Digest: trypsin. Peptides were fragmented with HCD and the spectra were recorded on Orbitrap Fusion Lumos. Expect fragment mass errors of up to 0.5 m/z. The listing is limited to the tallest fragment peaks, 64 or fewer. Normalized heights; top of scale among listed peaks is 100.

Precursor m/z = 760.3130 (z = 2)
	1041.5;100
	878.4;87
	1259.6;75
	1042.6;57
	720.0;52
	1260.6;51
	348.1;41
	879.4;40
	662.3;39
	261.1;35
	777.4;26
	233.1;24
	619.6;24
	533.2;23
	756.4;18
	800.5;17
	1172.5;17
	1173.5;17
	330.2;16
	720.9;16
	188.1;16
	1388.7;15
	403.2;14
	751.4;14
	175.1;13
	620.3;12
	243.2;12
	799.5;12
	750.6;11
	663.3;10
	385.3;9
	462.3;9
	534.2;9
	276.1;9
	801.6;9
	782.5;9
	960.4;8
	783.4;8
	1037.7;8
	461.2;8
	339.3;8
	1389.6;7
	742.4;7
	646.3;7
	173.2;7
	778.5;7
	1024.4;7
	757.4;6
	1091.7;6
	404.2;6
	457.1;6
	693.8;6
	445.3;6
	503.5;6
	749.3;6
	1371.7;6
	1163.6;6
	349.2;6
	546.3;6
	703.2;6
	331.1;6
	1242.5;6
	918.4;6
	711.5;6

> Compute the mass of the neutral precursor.
1518.611 Da. Working: subtract the proton mass 1.00728 from the m/z, then multiply by 2.

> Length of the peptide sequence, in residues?
Its length is 12 residues.

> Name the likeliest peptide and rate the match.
{"MESMYTDEAWTR": "99%"}

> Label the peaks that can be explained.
[(175.1, "y1"), (276.1, "y2"), (462.3, "y3"), (533.2, "y4"), (662.3, "y5"), (777.4, "y6"), (878.4, "y7"), (1041.5, "y8"), (1172.5, "y9"), (1259.6, "y10"), (1388.7, "y11"), (261.1, "b2"), (348.1, "b3"), (445.3, "y3-NH3"), (1024.4, "y8-NH3"), (1242.5, "y10-NH3"), (1371.7, "y11-NH3"), (243.2, "b2-H2O"), (330.2, "b3-H2O"), (461.2, "b4-H2O"), (233.1, "a2"), (751.4, "parent-H2O++"), (534.2, "y4 iso1"), (663.3, "y5 iso1"), (778.5, "y6 iso1"), (879.4, "y7 iso1"), (1042.6, "y8 iso1"), (1260.6, "y10 iso1"), (1389.6, "y11 iso1")]

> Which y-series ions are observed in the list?
y1, y2, y3, y4, y5, y6, y7, y8, y9, y10 and y11.

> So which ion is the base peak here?
The annotation at m/z 1041.5 is y8, which stands for the last 8 residues (YTDEAWTR), charge 1+.